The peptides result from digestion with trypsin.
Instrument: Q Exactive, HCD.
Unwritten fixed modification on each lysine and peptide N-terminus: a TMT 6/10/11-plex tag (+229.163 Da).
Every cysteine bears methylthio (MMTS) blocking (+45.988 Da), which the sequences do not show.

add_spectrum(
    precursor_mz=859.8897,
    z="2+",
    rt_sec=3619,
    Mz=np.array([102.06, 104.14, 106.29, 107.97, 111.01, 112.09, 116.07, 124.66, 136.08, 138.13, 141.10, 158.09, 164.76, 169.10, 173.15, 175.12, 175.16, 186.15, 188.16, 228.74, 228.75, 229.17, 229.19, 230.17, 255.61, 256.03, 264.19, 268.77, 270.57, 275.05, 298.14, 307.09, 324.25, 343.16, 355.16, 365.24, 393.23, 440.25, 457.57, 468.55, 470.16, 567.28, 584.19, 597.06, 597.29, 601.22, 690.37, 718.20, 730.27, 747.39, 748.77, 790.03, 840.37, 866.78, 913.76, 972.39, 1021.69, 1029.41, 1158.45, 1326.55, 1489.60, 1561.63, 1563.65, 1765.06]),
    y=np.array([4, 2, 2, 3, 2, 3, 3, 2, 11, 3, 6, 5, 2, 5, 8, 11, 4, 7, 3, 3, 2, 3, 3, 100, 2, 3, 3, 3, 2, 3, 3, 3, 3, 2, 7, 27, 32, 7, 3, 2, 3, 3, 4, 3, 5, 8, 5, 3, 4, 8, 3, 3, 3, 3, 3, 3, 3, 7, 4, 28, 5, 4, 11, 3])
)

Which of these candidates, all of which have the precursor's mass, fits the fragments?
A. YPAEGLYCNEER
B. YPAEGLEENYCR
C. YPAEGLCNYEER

It's B: YPAEGLEENYCR.

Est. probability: 0.99
Ions assigned: imm E (102.06); imm R-NH3 (112.09); imm Y (136.08); y1-NH3 (158.09); y1 (175.12); cleaved tag (230.17); int. PAE (298.14); y2-NH3 (307.09); int. PAEG (355.16); a1 (365.24); b1 (393.23); y3-NH3 (470.16); y4-NH3 (584.19); int. PAEGLE (597.29); y4 (601.22); b4 (690.37); y5 (730.27); b5 (747.39); y7 (972.39); y8 (1029.41); y9 (1158.45); y11 (1326.55)